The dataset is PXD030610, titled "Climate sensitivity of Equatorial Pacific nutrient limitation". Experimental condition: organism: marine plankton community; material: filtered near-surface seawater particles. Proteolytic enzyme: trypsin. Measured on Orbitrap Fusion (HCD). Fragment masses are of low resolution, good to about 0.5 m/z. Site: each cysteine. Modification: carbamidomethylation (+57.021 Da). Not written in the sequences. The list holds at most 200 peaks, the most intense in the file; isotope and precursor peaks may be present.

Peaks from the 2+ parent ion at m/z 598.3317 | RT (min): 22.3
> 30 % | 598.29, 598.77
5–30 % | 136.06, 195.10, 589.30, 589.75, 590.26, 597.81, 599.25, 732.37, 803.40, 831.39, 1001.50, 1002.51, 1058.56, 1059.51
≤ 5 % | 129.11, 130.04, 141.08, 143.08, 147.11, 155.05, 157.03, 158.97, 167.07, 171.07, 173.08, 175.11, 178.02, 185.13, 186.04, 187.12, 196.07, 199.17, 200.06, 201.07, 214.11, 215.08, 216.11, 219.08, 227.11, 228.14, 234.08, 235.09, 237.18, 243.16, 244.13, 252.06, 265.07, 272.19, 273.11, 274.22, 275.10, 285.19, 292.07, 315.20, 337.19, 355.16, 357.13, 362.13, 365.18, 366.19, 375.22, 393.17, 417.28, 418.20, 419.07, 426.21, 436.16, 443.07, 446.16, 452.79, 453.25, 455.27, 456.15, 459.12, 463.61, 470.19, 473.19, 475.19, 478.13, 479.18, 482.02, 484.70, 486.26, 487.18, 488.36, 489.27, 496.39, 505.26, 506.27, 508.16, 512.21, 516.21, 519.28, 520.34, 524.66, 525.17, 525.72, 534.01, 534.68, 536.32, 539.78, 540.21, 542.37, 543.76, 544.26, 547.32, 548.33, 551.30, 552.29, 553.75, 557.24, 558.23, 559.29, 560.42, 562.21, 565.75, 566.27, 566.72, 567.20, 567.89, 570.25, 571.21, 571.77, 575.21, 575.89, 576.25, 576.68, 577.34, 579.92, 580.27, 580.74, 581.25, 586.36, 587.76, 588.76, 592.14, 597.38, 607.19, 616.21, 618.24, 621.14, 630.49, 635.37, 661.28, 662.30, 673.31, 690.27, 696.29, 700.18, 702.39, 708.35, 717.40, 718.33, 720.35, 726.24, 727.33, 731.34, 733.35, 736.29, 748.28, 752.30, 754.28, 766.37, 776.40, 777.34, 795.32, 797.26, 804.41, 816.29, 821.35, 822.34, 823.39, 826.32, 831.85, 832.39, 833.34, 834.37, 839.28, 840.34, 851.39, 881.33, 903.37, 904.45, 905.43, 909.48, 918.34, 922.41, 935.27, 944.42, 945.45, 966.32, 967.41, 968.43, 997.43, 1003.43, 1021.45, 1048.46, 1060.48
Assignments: 175.11 [y1+]; 274.22 [y2+]; 375.22 [y3+]; 488.36 [y4+]; 717.40 [y6+]; 831.39 [y7+]; 944.42 [y8+]; 1001.50 [y9+]; 1058.56 [y10+]; 195.10 [b2+]; 252.06 [b3+]; 365.18 [b4+]; 479.18 [b5+]; 708.35 [b7+]; 234.08 [b3-H2O+]; 690.27 [b7-H2O+]; 803.40 [b8-H2O+]; 904.45 [b9-H2O+]; 167.07 [a2+]; 337.19 [a4+]; 589.75 [precursor-H2O++]; 366.19 [b4+ iso1]; 945.45 [y8+ iso1]; 1002.51 [y9+ iso1]; 1059.51 [y10+ iso1]
Call: HGGINQTITVR
Chance of being right: 99%
Elemental formula: C50H86N18O16 | Precursor error: +1.6 ppm | Bonds covered: 9 of 10 | Measured neutral mass: 1194.649 Da | Order not fixed by the main ion series: Q6-T7